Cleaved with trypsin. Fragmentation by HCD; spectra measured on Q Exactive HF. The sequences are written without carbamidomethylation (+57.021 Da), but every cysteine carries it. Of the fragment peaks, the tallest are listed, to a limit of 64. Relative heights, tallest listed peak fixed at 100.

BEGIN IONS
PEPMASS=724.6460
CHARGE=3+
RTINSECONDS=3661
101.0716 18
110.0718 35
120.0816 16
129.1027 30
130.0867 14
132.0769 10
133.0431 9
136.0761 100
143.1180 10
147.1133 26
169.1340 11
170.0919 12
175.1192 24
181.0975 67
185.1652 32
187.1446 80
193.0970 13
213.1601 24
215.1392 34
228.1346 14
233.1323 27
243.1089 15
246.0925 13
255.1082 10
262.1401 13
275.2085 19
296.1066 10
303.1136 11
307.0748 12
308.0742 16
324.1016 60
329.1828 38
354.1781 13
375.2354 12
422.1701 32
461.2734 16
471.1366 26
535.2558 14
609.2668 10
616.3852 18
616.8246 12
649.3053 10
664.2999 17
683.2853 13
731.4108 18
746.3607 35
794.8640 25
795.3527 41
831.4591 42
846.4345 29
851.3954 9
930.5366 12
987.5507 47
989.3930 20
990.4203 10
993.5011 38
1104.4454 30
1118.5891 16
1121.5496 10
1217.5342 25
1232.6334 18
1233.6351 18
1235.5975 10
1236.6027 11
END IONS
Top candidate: YCM(+15.99)IGGASVIN(+0.98)GHMEICDK (prob. 0.80)
Observed mass: 2170.916 Da
Fragment matches:
110.0718,imm(H)
129.1027,y1-H2O
130.0867,y1-NH3
133.0431,imm(C(cam))
136.0761,imm(Y)
147.1133,y1
228.1346,int IGG
262.1401,y2
296.1066,a2
324.1016,b2
422.1701,y3
471.1366,b3
535.2558,y4
609.2668,y10²⁺
664.2999,y5
794.8640,y15²⁺
851.3954,y16²⁺
1104.4454,y9
1217.5342,y10